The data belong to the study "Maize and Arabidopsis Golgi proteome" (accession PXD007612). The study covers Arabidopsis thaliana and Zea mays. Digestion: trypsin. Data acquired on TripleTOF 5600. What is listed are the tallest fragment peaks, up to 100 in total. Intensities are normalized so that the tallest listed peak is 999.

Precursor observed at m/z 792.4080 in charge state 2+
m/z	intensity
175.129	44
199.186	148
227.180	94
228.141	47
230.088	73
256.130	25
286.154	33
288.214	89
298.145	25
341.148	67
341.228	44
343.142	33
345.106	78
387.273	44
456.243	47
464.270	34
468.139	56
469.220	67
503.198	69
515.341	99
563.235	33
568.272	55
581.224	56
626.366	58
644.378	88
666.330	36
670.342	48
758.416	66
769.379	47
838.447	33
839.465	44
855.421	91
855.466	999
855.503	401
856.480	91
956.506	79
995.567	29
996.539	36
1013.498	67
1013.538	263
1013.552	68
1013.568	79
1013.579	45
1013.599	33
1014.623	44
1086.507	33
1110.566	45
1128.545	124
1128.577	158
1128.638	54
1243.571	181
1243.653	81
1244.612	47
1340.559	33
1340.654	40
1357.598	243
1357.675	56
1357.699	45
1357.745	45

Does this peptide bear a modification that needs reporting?
No, nothing to report.

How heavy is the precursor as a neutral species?
Take the m/z, subtract 1.00728, multiply what remains by 2, and you get 1582.801 Da.

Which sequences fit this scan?
1. LLNDDGTPNEQVIR - confident, 99%

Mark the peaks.
199.186: a2
227.180: b2
256.130: internal GTP
288.214: y2
341.148: internal PNE
341.228: b3
345.106: internal NDD
387.273: y3
456.243: b4
515.341: y4
568.272: internal PNEQV
626.366: y5-H2O
644.378: y5
670.342: y12-H2O++
758.416: y6
838.447: y7-NH3
855.466: y7
856.480: y7 isotope
956.506: y8
996.539: y9-NH3
1013.538: y9
1110.566: y10-H2O
1128.577: y10
1243.571: y11
1340.654: y12-NH3
1357.598: y12

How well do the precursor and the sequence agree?
The computed m/z is 792.4048; the error is therefore +4.0 ppm.